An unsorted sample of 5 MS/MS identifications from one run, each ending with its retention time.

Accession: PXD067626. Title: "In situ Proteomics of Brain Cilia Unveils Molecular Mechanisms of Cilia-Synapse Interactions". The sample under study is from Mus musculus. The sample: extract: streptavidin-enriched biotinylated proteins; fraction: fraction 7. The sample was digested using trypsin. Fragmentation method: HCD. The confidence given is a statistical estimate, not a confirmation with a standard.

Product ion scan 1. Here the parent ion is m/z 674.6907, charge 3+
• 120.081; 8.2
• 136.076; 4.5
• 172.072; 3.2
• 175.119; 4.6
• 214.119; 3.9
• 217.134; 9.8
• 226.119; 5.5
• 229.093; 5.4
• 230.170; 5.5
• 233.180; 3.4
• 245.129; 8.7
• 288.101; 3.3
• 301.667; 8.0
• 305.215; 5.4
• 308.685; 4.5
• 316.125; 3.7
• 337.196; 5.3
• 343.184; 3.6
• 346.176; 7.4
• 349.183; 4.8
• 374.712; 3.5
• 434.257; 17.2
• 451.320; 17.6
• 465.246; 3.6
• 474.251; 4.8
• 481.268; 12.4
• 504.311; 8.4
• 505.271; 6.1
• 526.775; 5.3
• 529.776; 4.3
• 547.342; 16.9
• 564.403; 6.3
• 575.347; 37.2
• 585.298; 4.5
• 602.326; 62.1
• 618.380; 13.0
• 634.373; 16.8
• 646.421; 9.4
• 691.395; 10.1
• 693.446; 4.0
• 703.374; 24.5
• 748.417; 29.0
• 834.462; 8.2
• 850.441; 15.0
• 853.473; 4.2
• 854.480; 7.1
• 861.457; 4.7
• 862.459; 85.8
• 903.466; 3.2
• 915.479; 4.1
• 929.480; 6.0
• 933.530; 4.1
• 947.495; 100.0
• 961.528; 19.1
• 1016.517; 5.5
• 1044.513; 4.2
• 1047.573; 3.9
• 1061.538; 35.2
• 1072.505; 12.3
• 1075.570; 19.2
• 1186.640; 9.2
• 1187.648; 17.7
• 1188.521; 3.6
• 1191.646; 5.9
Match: (tmtpro)-EISGGNVNPFTPGVSSR
Assignment confidence: almost certain
Also possible: nothing close
Ion assignments: 120.08 F immonium, 172.07 internal GN, 175.12 y1, 214.12 internal NV, 217.13 internal PF-CO, 229.09 internal GGN, 245.13 internal PF, 301.67 y6^2+, 305.22 tag ion, 316.13 internal SGGN, 343.18 y7-H2O^2+, 346.18 internal PFT, 349.18 y3, 434.26 b1, 465.25 y9-H2O^2+, 474.25 y9^2+, 505.27 y5, 547.34 b2, 585.30 y6-NH3, 602.33 y6, 634.37 b3, 691.40 b4, 703.37 y7, 748.42 b5, 834.46 a6, 850.44 y8, 862.46 b6, 929.48 y9-H2O, 933.53 a7, 947.50 y9, 961.53 b7, 1044.51 y10-NH3, 1047.57 a8, 1061.54 y10, 1075.57 b8
Retention time: 52.8 min

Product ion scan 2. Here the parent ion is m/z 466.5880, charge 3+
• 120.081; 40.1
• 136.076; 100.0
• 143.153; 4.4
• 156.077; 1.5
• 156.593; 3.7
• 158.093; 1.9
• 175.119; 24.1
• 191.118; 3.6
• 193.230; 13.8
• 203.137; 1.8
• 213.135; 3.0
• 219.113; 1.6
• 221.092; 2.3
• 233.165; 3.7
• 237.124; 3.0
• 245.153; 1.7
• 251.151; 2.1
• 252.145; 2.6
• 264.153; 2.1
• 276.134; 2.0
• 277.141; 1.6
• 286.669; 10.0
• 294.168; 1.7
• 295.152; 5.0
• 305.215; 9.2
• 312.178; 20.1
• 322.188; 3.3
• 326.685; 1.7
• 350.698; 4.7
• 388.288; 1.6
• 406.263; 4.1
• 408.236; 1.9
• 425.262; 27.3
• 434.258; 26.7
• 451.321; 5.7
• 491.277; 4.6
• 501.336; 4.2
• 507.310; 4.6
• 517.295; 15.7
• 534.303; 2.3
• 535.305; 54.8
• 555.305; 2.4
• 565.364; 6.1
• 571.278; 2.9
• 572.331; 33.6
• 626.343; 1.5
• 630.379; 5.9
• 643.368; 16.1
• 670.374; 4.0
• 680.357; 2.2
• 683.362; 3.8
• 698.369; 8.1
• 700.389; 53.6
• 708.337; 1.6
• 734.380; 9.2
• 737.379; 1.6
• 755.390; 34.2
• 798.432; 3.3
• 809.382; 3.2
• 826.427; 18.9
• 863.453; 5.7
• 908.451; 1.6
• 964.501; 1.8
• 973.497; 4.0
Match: (tmtpro)-ETYGAFLHR
Assignment confidence: almost certain
Also possible: nothing close
Ion assignments: 120.08 F immonium, 136.08 Y immonium, 156.59 y2^2+, 158.09 y1-NH3, 175.12 y1, 191.12 internal AF-CO, 213.14 y3^2+, 219.11 internal AF, 221.09 internal YG, 251.15 internal LH, 276.13 internal GAF, 286.67 y4^2+, 294.17 y2-H2O, 295.15 y2-NH3, 305.22 tag ion, 312.18 y2, 322.19 y5^2+, 350.70 y6^2+, 406.26 a1, 408.24 y3-NH3, 425.26 y3, 434.26 b1, 507.31 a2, 517.30 b2-H2O, 535.31 b2, 555.31 y4-NH3, 572.33 y4, 626.34 y5-NH3, 643.37 y5, 670.37 a3, 680.36 b3-H2O, 683.36 y6-NH3, 698.37 b3, 700.39 y6, 737.38 b4-H2O, 755.39 b4, 798.43 a5, 826.43 b5, 863.45 y7, 964.50 y8, 973.50 b6
Retention time: 36.3 min

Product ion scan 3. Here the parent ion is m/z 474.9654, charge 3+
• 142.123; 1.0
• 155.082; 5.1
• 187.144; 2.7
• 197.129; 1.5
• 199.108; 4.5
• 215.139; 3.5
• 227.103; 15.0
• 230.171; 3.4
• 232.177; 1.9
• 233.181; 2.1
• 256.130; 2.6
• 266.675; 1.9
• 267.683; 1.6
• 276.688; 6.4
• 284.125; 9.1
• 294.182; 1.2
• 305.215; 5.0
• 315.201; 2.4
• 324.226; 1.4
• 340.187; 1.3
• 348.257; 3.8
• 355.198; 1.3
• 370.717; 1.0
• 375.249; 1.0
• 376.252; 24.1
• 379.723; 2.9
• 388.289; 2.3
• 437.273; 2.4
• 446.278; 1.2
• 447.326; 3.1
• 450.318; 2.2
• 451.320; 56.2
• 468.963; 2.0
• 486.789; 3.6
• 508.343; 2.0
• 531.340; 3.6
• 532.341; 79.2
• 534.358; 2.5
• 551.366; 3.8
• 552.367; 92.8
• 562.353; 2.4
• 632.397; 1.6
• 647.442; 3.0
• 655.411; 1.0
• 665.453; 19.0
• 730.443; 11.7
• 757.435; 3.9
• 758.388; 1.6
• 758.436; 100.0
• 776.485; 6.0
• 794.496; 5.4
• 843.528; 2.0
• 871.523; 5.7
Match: (tmtpro)-AVGPEITK(tmtpro)
Assignment confidence: almost certain
Also possible: nothing close
Ion assignments: 155.08 internal GP, 187.14 internal IT-CO, 197.13 internal IT-H2O, 199.11 internal PE-CO, 215.14 internal IT, 227.10 internal PE, 267.68 y2-H2O^2+, 276.69 y2^2+, 284.13 internal GPE, 305.22 tag ion, 324.23 y3-H2O^2+, 340.19 internal PEI, 348.26 a1, 376.25 b1, 437.27 y5-H2O^2+, 446.28 y5^2+, 447.33 a2, 451.32 y1, 468.96 prec-H2O^3+, 532.34 b3, 534.36 y2-H2O, 552.37 y2, 647.44 y3-H2O, 665.45 y3, 730.44 a5, 758.44 b5, 776.49 y4-H2O, 794.50 y4, 843.53 a6, 871.52 b6
Retention time: 38.2 min

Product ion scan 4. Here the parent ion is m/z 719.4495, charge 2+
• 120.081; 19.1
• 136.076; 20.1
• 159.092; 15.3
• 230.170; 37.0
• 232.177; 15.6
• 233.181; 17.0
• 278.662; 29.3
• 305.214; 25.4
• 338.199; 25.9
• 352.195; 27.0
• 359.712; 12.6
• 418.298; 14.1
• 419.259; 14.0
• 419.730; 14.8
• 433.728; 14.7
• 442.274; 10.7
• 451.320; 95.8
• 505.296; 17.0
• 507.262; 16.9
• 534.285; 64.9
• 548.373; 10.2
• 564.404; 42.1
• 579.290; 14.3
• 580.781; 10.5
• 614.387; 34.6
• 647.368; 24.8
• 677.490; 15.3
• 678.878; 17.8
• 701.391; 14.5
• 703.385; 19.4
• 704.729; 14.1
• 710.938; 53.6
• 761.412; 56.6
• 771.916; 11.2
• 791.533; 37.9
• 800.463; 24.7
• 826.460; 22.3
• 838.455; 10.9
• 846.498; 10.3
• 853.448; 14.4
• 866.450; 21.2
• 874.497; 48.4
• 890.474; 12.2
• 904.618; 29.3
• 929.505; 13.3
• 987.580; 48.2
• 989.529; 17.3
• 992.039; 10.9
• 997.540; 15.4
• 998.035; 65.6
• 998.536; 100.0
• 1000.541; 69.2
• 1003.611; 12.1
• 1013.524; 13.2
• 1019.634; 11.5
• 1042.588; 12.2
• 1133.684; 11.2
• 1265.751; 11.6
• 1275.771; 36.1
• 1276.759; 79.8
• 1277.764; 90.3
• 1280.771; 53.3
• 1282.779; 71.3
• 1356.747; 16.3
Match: (tmtpro)-NDINLLK(tmtpro)
Assignment confidence: almost certain
Also possible: nothing close
Ion assignments: 305.21 tag ion, 419.26 b1, 451.32 y1, 534.29 b2, 564.40 y2, 647.37 b3, 677.49 y3, 710.94 prec-NH3^2+, 761.41 b4, 791.53 y4, 846.50 a5, 874.50 b5, 904.62 y5, 987.58 b6
Retention time: 55.0 min

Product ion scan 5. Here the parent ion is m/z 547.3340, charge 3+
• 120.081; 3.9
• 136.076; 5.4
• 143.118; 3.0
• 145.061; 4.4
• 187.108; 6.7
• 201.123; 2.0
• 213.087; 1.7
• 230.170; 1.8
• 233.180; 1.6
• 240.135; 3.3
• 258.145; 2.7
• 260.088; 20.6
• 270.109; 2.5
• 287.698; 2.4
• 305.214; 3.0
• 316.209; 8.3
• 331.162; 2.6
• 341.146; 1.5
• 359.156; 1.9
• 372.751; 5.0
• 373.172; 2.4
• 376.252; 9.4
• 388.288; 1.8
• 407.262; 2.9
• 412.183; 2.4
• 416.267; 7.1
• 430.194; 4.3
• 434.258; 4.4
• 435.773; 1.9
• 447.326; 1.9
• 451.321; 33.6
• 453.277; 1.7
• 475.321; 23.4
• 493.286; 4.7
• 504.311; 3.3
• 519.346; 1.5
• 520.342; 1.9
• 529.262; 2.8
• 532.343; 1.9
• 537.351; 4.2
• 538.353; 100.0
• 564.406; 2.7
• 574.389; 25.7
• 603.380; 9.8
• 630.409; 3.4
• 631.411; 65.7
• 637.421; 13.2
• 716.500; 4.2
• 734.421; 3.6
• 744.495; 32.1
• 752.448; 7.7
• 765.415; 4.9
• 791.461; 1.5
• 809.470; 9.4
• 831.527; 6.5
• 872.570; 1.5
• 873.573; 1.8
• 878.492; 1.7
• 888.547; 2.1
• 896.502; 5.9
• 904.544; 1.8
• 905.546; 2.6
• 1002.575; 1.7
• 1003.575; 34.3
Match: (tmtpro)-AVVGLSGDVSK(tmtpro)
Assignment confidence: almost certain
Also possible: nothing close
Ion assignments: 145.06 internal SG, 187.11 internal VS, 201.12 internal LS, 240.14 internal GLS-H2O, 258.15 internal GLS, 260.09 internal SGD, 305.21 tag ion, 359.16 internal SGDV, 373.17 internal LSGD, 376.25 b1, 447.33 a2, 451.32 y1, 475.32 b2, 520.34 y2-H2O, 538.35 y2, 574.39 b3, 631.41 b4, 637.42 y3, 716.50 a5, 744.50 b5, 752.45 y4, 791.46 y5-H2O, 809.47 y5, 831.53 b6, 878.49 y6-H2O, 888.55 b7, 896.50 y6, 1003.58 b8
Retention time: 49.6 min